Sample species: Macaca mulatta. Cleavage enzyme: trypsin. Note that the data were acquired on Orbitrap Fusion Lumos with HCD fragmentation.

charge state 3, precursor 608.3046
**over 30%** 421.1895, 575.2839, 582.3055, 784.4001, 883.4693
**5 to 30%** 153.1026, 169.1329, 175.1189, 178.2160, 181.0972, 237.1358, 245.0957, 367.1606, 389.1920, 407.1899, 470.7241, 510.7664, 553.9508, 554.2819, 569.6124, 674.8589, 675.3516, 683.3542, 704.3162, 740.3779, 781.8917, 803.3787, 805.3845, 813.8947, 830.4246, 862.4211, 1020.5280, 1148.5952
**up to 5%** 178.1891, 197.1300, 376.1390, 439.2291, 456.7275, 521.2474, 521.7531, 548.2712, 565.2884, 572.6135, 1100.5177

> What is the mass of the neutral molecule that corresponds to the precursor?
1821.892 Da, the result of (m/z minus 1.00728) times 3.

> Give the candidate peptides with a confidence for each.
VPM[+15.9949]MSLQHVTTPYFR
Probability: 0.95
Alternative assignments: VPMM[+15.9949]SLQHVTTPYFR (0.05)
Too few site-determining ions to place the modification firmly.

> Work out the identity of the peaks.
ion	m/z
y6	784.4001
y14^3+	575.2839
y7	883.4693
y4	582.3055
y12^2+	740.3779
b8^2+	470.7241
y5	683.3542
y8	1020.5280
y13^2+	813.8947
int(PM[+15.9949]MSLQ)	704.3162
int(PM[+15.9949])	245.0957
y13-CH4SO^2+	781.8917
y8^2+	510.7664
y14-CH4SO^2+	830.4246
a2	169.1329
y14^2+	862.4211
y1	175.1189
b7	803.3787
int(HV)	237.1358
y11^2+	674.8589
y13-NH3^2+	805.3845
y9	1148.5952
b2	197.1300
int(HVTT)	439.2291
int(PM[+15.9949]M)	376.1390